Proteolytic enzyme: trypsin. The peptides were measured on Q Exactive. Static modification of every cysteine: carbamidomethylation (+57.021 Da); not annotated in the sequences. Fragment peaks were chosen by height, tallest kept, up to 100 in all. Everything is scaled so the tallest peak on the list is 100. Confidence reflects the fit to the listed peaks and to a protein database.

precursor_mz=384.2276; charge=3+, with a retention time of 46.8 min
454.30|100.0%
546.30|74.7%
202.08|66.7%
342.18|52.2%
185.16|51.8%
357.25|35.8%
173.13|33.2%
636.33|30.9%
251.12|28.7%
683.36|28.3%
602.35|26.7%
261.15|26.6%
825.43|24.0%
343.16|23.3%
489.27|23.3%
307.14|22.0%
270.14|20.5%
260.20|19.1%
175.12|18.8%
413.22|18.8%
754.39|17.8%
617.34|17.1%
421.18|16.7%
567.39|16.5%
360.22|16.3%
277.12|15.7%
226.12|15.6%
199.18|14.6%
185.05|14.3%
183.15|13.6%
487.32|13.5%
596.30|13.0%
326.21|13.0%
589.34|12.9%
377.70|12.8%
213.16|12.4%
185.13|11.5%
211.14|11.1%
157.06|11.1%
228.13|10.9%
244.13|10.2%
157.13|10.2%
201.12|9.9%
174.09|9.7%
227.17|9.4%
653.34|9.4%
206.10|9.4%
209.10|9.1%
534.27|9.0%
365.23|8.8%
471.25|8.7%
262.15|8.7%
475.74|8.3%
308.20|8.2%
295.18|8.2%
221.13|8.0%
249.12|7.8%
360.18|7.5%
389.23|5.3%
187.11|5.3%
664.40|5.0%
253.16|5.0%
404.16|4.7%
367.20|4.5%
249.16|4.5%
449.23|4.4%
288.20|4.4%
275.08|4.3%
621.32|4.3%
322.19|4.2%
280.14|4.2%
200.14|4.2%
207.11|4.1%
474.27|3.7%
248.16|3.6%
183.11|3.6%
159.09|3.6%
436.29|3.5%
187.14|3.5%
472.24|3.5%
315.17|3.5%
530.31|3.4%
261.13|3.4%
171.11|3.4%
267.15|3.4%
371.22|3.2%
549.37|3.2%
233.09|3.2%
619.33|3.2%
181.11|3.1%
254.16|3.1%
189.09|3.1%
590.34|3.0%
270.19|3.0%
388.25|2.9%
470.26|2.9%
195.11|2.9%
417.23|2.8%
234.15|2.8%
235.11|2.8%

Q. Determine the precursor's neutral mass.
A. 1149.661 Da = 3 × (m/z − 1.00728).

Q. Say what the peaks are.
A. y1 175.12, a2 185.16, b2 213.16, y2-H2O 270.19, int AAH 280.14, y2 288.20, int NSI 315.17, y6^2 342.18, y7^2 377.70, y8^2 413.22, y5 546.30, y6 683.36, y7 754.39, y8 825.43

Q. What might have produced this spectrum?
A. VLIAAHGNSIR
How sure: 0.99
Could also be: -